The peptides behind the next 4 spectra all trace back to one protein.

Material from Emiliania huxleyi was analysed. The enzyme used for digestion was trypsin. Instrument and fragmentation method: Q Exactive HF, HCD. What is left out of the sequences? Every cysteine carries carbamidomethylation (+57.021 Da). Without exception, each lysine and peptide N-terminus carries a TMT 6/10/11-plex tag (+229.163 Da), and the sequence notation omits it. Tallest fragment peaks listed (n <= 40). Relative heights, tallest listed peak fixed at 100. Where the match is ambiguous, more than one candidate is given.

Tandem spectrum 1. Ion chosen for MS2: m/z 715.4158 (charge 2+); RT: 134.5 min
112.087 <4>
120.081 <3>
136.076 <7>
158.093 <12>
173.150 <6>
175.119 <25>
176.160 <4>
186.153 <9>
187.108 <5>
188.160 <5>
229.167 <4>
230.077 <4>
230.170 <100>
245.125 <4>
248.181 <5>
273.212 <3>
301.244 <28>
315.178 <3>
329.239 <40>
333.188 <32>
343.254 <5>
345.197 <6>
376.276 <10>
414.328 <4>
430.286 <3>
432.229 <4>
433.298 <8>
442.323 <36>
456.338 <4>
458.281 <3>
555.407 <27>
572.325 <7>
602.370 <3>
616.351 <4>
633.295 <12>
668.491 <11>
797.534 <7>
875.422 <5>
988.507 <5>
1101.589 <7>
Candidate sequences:
* VLLIEAGGDASR [99%]
Fragment ions: 112.087 = Imm-R-NH3, 158.093 = y1-NH3, 175.119 = y1, 230.077 = int GGD, 230.170 = tag ion, 245.125 = y2-NH3, 301.244 = a1, 315.178 = y3-H2O, 329.239 = b1, 333.188 = y3, 414.328 = a2, 442.323 = b2, 555.407 = b3, 633.295 = y7, 668.491 = b4, 797.534 = b5, 875.422 = y9, 988.507 = y10, 1101.589 = y11

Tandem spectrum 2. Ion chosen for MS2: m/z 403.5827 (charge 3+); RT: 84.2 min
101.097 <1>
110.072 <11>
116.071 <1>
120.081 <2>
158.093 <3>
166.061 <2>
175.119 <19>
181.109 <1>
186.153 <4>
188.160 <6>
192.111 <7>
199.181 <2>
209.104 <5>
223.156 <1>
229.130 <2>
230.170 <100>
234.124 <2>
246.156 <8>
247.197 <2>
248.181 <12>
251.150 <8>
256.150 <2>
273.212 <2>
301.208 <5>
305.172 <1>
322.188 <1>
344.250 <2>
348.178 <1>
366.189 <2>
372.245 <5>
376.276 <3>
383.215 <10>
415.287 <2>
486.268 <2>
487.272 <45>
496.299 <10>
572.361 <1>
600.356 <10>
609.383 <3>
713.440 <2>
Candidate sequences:
* AADILLHAR [99%]
Fragment ions: 110.072 = Imm-H, 158.093 = y1-NH3, 175.119 = y1, 181.109 = int HA-CO, 192.111 = y3^2, 209.104 = int HA, 223.156 = int LH-CO, 229.130 = y2-NH3, 230.170 = tag ion, 246.156 = y2, 251.150 = int LH, 273.212 = a1, 301.208 = b1, 322.188 = int LHA, 344.250 = a2, 366.189 = y3-NH3, 372.245 = b2, 383.215 = y3, 487.272 = b3, 496.299 = y4, 572.361 = a4, 600.356 = b4, 609.383 = y5, 713.440 = b5

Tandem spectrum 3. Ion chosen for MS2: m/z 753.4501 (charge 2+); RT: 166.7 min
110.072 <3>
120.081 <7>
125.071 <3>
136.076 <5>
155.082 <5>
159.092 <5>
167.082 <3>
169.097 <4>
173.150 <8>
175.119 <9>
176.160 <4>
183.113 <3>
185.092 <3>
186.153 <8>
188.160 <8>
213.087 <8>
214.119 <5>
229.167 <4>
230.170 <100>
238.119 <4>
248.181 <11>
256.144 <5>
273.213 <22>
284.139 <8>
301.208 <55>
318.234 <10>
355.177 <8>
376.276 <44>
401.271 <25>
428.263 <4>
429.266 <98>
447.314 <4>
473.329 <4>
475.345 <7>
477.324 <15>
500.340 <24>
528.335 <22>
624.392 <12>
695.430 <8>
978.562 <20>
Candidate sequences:
* AQVPWAFTK [99%]
Fragment ions: 120.081 = Imm-F, 159.092 = Imm-W, 230.170 = tag ion, 256.144 = int PW-CO, 273.213 = a1, 284.139 = int PW, 301.208 = b1, 355.177 = int PWA, 376.276 = y1, 401.271 = a2, 429.266 = b2, 477.324 = y2, 500.340 = a3, 528.335 = b3, 624.392 = y3, 695.430 = y4, 978.562 = y6

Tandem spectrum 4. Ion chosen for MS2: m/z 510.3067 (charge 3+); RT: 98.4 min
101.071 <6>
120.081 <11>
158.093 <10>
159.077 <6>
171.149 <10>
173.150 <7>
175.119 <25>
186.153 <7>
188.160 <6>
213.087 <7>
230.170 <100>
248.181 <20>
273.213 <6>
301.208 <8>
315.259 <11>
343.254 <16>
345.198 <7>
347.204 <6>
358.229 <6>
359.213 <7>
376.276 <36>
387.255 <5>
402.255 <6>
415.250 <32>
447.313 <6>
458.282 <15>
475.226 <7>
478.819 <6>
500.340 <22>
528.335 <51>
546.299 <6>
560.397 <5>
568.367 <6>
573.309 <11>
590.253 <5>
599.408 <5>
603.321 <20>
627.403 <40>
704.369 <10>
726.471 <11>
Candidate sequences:
* ANLVVVTGAQATR [99%]
Fragment ions: 101.071 = Imm-Q, 158.093 = y1-NH3, 159.077 = int TG, 175.119 = y1, 230.170 = tag ion, 273.213 = a1, 301.208 = b1, 347.204 = y3, 387.255 = a2, 415.250 = b2, 500.340 = a3, 528.335 = b3, 546.299 = y5, 599.408 = a4, 603.321 = y6, 627.403 = b4, 704.369 = y7, 726.471 = b5

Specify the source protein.
Choline dehydrogenase (EMIHUDRAFT_441720, R1FBM9).

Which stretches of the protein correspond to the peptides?
VLLIEAGGDASR (79-90), AQVPWAFTK (94-102), ANLVVVTGAQATR (259-271), AADILLHAR (599-607).

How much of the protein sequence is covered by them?
Coverage 7% (43/629 residues).